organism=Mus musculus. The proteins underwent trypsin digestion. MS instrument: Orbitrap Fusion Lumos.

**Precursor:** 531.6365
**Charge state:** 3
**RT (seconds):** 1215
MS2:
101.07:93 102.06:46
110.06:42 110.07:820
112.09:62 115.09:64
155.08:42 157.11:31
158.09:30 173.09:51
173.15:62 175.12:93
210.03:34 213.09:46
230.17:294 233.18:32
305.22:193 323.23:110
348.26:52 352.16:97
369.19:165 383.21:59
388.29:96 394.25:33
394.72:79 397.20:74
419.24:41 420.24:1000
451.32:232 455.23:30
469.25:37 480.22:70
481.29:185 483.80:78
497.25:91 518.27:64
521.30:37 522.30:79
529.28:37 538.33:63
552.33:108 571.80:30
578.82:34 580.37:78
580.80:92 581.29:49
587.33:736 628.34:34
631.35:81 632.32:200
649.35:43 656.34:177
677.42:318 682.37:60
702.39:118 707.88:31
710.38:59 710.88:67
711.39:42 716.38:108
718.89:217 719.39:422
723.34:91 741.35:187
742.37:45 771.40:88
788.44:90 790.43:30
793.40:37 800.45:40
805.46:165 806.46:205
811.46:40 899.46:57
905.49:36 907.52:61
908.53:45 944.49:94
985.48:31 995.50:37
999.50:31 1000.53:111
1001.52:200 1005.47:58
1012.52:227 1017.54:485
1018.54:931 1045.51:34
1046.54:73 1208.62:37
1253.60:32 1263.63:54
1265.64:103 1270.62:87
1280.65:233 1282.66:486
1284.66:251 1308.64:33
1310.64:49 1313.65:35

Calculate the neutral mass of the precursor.
Evaluating 3 × (m/z − 1.00728) gives 1591.888 Da.

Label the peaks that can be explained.
451.32 → y1 +K[TMTpro]
580.37 → y2 +E
677.42 → y3 +P
481.29 → y5^2 +RQ
587.33 → y7^2 +PD
420.24 → b1 +[TMTpro]-D
632.32 → b3 +PD
394.72 → b4^2 +R
571.80 → b7^2 +QPE
578.82 → y7-NH3^2
771.40 → b4-NH3
899.46 → b5-NH3
369.19 → int PDR
497.25 → int PDRQ
101.07 → imm(Q)
102.06 → imm(E)
112.09 → imm(R-NH3)
305.22 → tag ion

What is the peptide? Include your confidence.
[TMTpro]-DPDRQPEK[TMTpro]
Confidence: firm, 99%